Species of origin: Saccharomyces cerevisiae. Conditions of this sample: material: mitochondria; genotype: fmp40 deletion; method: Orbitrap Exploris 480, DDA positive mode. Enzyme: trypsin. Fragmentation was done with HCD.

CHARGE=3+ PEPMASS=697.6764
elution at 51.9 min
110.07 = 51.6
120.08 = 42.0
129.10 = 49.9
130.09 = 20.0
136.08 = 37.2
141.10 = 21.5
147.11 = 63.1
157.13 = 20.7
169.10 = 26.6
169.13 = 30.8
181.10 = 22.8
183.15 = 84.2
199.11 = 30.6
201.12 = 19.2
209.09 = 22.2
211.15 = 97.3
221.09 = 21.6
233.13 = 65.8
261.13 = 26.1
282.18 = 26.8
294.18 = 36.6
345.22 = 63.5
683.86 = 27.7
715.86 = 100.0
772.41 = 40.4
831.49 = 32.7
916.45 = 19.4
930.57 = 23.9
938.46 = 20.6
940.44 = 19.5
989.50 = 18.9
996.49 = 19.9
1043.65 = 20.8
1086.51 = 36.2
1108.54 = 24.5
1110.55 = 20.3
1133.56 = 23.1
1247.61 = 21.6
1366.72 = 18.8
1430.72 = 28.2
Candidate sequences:
- M(ox)LINDGAIHAVDSN(deam)ELSFK, moderate, 80%
- other, very low, 20%
Neutral mass: 2090.007 Da
Ions assigned: 110.07 is immonium H, 120.08 is immonium F, 129.10 is y1-18, 130.09 is y1-17, 147.11 is y1, 233.13 is a2, 261.13 is b2, 294.18 is y2, 940.44 is y8, 1110.55 is y10, 1133.56 is b11-18, 1247.61 is y11